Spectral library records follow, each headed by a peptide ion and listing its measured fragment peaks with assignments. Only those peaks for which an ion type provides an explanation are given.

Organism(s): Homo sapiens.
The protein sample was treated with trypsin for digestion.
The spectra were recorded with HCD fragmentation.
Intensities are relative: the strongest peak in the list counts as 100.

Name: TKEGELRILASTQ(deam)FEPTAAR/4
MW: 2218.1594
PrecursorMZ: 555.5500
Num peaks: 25
120.082 61 imm F
175.120 11 y1
230.151 7 b2
246.158 3 y2
249.124 3 Q(deam)F-CO internal
258.152 36 y5 2+
277.120 9 Q(deam)F internal
317.195 10 y3
341.185 5 b3-H2O
418.241 16 y4
497.287 8 y5-H2O
515.296 100 y5
520.810 6 b9 2+
599.849 6 b11 2+
626.328 9 y6-H2O
641.368 12 b12-H2O 2+
644.344 11 y6
650.374 3 b12 2+
705.890 10 b13-H2O 2+
714.892 31 b13 2+
788.425 8 b14 2+
791.408 8 y7
1040.604 3 b9
1111.644 3 b10
1428.766 3 b13
Posterior probability: 98%